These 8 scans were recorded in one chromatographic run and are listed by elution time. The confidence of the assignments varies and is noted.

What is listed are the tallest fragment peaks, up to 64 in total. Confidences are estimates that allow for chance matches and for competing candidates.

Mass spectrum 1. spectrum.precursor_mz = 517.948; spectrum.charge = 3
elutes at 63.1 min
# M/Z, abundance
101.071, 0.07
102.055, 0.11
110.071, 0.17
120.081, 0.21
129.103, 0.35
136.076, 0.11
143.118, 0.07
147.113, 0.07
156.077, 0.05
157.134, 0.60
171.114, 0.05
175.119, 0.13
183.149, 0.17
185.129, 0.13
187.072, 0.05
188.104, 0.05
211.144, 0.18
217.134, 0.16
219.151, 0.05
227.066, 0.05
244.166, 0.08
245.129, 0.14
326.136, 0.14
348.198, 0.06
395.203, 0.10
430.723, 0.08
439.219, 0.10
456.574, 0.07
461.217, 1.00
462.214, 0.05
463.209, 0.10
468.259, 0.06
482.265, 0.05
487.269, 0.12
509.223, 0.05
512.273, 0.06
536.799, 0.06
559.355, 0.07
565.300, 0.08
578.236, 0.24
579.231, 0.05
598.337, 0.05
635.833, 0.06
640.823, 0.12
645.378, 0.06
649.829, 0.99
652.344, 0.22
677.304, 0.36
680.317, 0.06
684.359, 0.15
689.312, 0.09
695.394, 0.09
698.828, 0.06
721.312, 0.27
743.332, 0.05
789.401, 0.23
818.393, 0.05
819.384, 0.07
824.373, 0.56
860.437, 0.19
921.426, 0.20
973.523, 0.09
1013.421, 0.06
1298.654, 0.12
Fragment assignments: y1 +R = 175.119, y5 = 652.344, y6 +H = 789.401, y6++ = 395.203, y7 +A = 860.437, y7++ = 430.723, y8 +L = 973.523, y8++ = 487.269, y9++ +V = 536.799, y11++ +S[-18.0106]E = 635.833, y12++ +P = 684.359, y12+++ = 456.574, b2 +AI = 185.129, a2 = 157.134, prec-NH3+++ = 512.273, imm E = 102.055, imm H = 110.071, imm Y = 136.076
Best match: AIPS[-18.0106]EVLAHSYNLR
Estimated confidence: low, 60%
Competing matches: AIPSE[-18.0106]VLAHSYNLR, very low, 30%
Too few site-determining ions to place the modification firmly.

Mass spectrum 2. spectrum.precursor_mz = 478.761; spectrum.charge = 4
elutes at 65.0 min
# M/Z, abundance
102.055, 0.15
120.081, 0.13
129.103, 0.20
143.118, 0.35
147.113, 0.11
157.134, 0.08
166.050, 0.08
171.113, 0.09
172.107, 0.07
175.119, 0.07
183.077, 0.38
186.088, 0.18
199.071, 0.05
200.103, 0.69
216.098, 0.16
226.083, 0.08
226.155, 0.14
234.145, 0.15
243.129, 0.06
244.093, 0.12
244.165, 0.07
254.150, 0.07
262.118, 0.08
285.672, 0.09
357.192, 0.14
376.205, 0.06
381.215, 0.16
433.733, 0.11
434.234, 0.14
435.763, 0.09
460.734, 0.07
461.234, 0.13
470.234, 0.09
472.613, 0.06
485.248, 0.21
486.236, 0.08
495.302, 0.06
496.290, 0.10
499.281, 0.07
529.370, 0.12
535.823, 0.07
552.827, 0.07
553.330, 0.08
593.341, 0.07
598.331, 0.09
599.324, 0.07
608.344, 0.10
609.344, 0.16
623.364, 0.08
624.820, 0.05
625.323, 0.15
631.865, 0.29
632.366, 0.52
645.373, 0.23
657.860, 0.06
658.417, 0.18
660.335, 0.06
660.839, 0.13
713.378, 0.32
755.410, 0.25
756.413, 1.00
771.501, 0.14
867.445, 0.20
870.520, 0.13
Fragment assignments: y1 +R = 175.119, y5 = 645.373, y7 +PK = 870.520, y7++ = 435.763, y9++ +SL = 535.823, y10++ +N[+0.9840] = 593.341, y11++ +E = 657.860, b4 = 485.248, b4++ = 243.129, b5 +L = 598.331, b2-NH3++ = 120.081, imm E = 102.055
Best match: VRNDLEN[+0.9840]SLPKPYLPR
Estimated confidence: low, 40%
Competing matches: -

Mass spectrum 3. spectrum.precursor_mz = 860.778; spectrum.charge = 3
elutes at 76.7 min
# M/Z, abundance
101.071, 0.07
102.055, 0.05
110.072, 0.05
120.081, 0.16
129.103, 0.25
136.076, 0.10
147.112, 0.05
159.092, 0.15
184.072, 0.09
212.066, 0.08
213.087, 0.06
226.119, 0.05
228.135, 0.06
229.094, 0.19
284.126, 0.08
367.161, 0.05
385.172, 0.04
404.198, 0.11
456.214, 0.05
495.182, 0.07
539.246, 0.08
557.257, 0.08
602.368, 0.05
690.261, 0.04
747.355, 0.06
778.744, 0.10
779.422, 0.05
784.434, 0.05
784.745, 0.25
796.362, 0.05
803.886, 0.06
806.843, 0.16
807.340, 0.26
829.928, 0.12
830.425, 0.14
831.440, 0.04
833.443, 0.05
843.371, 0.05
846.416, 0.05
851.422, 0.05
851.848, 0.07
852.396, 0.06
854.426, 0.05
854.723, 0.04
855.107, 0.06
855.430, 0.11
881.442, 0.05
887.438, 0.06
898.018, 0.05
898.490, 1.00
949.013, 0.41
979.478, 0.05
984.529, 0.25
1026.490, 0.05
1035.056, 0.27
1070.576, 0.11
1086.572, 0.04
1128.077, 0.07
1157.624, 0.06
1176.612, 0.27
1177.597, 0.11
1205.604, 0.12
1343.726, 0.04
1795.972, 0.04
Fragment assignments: y1 +K = 147.112, y10 = 1086.572, y11 +A = 1157.624, y13 +SV = 1343.726, y19 = 1795.972, y19++ = 898.490, y20++ +T = 949.013, y21++ +A = 984.529, y22++ +T = 1035.056, y23++ +A = 1070.576, y24++ +D = 1128.077, y25++ +P = 1176.612, y25+++ = 784.745, b2 +NN = 229.094, y1-H2O = 129.103, y16-NH3++ = 784.434, b2-NH3 = 212.066, b5-NH3 = 495.182, prec-NH3+++ = 855.107, int(PD) = 213.087, int(GVA) = 228.135, int(PDA) = 284.126, int(PDAT) = 385.172, int(PDATAT) = 557.257, imm E = 102.055
Best match: NNPDATATPGGVAASVAAAARLN[+0.9840]ENVK
Estimated confidence: low, 45%
Competing matches: NNPDATATPGGVAASVAAAARLNEN[+0.9840]VK, very low, 35%
Too few site-determining ions to place the modification firmly.

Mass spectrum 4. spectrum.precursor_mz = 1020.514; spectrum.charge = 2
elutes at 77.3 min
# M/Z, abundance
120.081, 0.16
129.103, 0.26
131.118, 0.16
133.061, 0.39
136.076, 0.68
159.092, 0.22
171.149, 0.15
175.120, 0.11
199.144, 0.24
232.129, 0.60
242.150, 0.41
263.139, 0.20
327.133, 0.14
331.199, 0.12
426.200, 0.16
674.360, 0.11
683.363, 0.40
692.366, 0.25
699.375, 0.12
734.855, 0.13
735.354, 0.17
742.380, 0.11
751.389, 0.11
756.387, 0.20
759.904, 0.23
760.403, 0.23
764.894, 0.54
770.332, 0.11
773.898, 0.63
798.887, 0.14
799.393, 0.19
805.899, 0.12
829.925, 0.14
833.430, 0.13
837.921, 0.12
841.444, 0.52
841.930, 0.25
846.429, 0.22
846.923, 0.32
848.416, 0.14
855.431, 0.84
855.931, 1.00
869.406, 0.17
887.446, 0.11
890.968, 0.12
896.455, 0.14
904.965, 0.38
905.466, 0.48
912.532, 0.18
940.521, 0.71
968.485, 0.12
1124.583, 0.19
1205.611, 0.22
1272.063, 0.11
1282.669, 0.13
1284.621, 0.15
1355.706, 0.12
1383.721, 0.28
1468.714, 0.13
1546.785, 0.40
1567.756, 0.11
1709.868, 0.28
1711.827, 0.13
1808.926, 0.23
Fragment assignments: y1 +N = 133.061, y2 +V = 232.129, y3 +V = 331.199, y12 = 1355.706, b2 +LQ = 242.150, b9 = 940.521, b13 = 1282.669, b14 +T = 1383.721, b14++ = 692.366, b15 +Y = 1546.785, b15++ = 773.898, b16 +Y = 1709.868, b16++ = 855.431, b17 +V = 1808.926, b17++ = 904.965, b14-H2O++ = 683.363, b15-H2O++ = 764.894, b16-H2O++ = 846.429, b16-NH3++ = 846.923, b17-NH3++ = 896.455, a9 = 912.532, int(VV-CO) = 171.149, int(VV) = 199.144, int(YV) = 263.139, int(YY) = 327.133, int(YYV) = 426.200, imm Y = 136.076, b16++ isotope = 855.931, b17++ isotope = 905.466
Best match: LQSGDALRVPSGTTYYVVN
Estimated confidence: high, 90%
Competing matches: -
Calculated monoisotopic mass: 2039.0324 Da
Bonds covered: 9 of 18
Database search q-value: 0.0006
Cleavage: one end was not made by the enzyme
Stretches of unproven order: L1-Q2, S3-L7, R8-V9, P10-T13

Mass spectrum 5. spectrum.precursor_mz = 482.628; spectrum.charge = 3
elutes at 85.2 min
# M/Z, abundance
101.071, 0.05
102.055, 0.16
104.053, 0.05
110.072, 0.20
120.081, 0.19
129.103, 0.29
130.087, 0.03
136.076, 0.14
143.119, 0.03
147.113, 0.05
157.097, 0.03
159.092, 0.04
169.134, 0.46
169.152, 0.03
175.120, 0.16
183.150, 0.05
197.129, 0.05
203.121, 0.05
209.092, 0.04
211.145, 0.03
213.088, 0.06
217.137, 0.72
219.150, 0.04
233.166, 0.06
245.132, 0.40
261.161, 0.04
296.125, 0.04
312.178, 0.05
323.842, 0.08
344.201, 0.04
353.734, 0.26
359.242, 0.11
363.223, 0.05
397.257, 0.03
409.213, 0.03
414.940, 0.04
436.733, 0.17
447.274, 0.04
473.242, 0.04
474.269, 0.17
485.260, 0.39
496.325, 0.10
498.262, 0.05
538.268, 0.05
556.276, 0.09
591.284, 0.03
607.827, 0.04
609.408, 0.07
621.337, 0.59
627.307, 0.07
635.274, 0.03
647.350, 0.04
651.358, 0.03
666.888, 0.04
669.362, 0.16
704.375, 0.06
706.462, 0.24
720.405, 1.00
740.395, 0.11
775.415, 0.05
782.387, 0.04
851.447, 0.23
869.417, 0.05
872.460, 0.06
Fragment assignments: y1 +K = 147.113, y3 +HL = 397.257, y4 +V = 496.325, y5 +I = 609.408, y6 +P = 706.462, y6++ = 353.734, y12++ = 666.888, b2 +IF = 261.161, b3 +T[-18.0106] = 344.201, b5 +PD = 556.276, b6 +L = 669.362, b7 +A = 740.395, y1-H2O = 129.103, y1-NH3 = 130.087, b5-H2O = 538.268, a2 = 233.166, int(T[-18.0106]PD) = 296.125, int(PIVH) = 447.274, imm H = 110.072, imm F = 120.081
Best match: IFT[-18.0106]PDLAPIVHLK
Estimated confidence: low, 55%
Competing matches: IFTPD[-18.0106]LAPIVHLK, very low, 30%
Too few site-determining ions to place the modification firmly.

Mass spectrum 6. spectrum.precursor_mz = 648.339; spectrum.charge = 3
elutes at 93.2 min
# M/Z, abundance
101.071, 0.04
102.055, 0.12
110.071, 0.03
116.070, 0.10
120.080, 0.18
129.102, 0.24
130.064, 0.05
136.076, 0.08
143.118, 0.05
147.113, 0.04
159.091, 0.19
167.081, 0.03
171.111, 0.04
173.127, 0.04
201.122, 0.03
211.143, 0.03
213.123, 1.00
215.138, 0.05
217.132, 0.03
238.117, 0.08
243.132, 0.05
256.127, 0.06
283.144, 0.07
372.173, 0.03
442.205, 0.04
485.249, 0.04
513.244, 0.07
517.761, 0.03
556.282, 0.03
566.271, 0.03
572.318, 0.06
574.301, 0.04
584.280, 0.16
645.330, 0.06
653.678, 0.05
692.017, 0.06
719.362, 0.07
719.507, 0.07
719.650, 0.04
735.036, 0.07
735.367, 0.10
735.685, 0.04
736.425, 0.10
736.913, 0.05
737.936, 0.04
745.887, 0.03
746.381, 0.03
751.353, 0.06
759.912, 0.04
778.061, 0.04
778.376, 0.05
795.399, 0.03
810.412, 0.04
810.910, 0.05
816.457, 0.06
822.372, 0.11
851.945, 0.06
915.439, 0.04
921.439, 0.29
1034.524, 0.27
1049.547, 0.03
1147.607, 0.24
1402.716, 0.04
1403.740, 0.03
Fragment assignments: y1 +P = 116.070, y2 +P = 213.123, b2 +AV = 171.111, b8 = 822.372, b9 +V = 921.439, b10 +I = 1034.524, b10++ = 517.761, b11 +L = 1147.607, b11++ = 574.301, b14 +PSA = 1402.716, y8-H2O = 778.376, a2 = 143.118, int(LP) = 211.143, int(PSA-H2O) = 238.117, int(PSA) = 256.127, int(PSAW) = 442.205, int(PSAWA) = 513.244, int(PSAWAA) = 584.280, imm Q = 101.071, imm E = 102.055, imm H = 110.071, imm W = 159.091
Best match: AVDAQHEAVILPSAWAAPP
Estimated confidence: high, 90%
Competing matches: -
Calculated monoisotopic mass: 1941.9949 Da
Bonds covered: 8 of 18
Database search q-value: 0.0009
Cleavage: one end was not made by the enzyme
Stretches of unproven order: A1-V2, D3-A8, P12-A14, W15-A17

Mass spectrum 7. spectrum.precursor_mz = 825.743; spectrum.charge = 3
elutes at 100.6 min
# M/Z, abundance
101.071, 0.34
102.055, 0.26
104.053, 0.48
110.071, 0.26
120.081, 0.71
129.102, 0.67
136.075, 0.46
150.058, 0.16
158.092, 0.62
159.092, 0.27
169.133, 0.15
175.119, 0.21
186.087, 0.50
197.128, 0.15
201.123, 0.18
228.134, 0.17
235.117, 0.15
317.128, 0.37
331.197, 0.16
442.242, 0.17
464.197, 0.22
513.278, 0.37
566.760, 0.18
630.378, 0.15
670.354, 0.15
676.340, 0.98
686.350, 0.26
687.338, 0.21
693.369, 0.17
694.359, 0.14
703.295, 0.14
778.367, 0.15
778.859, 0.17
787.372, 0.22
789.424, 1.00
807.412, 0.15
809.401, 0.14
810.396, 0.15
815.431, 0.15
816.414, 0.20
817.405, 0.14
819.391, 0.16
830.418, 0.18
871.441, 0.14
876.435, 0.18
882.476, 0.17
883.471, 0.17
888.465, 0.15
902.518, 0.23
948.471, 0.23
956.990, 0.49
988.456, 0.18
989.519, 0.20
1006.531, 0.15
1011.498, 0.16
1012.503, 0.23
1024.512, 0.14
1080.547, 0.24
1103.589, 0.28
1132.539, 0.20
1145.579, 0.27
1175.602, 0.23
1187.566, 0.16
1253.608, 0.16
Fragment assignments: y1 +R = 175.119, y4 +LN[-17.0265]G = 442.242, y5 +A = 513.278, y6 +Y = 676.340, y7 +I = 789.424, y8 +I = 902.518, y10 +NS = 1103.589, y17++ = 956.990, y18++ +V = 1006.531, y20++ +MF = 1145.579, b2 +NA = 186.087, b3 +M = 317.128, b4 +F = 464.197, b10 = 1187.566, b14++ = 787.372, y17-NH3++ = 948.471, b14-H2O++ = 778.367, b14-NH3++ = 778.859, a2 = 158.092, int(VP-CO) = 169.133, int(VP) = 197.128, int(SI) = 201.123, int(NL) = 228.134, imm M = 104.053, imm H = 110.071, imm F = 120.081, imm Y = 136.075
Best match: NAMFVPHYNLNANSIIYALN[-17.0265]GR
Estimated confidence: moderate, 70%
Competing matches: -

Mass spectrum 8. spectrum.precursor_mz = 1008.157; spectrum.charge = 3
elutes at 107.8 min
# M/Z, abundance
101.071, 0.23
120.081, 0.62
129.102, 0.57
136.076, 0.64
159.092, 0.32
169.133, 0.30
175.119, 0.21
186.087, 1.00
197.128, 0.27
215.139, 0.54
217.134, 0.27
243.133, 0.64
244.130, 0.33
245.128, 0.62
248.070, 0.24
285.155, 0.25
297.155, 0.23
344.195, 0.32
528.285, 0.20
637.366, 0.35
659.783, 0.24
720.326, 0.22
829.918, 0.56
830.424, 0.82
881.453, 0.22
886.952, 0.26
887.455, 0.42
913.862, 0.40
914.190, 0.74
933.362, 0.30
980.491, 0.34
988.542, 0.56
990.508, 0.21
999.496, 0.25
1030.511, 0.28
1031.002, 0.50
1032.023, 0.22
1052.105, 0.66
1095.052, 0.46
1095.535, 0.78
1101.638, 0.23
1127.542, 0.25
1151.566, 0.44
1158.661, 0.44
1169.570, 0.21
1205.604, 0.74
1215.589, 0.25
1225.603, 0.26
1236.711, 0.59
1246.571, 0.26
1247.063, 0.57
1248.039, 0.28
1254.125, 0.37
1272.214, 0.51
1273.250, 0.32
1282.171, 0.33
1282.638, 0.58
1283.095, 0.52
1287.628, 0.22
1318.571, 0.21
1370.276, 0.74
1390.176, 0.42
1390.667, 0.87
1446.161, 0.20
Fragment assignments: y1 +R = 175.119, y11 = 1205.604, y15++ = 830.424, y16++ +N = 887.455, y17++ +W = 980.491, y18++ +T = 1031.002, y19++ +E = 1095.535, y21++ +FI = 1225.603, y22++ +G = 1254.125, y23++ +G = 1282.638, y25++ +SE = 1390.667, b2 +IE = 243.133, b7 = 720.326, y2-NH3 = 245.128, y26-H2O++ = 1446.161, a2 = 215.139, imm Q = 101.071, imm F = 120.081, imm W = 159.092
Best match: IESEGGFIETWNPN[+0.9840]NKPFQC[+57.0215]AGVALSR
Estimated confidence: low, 45%
Competing matches: IESEGGFIETWNPNN[+0.9840]KPFQC[+57.0215]AGVALSR, low, 40%
Too few site-determining ions to place the modification firmly.

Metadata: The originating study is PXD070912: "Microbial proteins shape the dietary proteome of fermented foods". Conditions of this sample: material: tempeh; extract: SDS lysate, S-Trap tryptic peptides. The protein sample was treated with trypsin for digestion. Measured on Orbitrap Exploris 480 (HCD).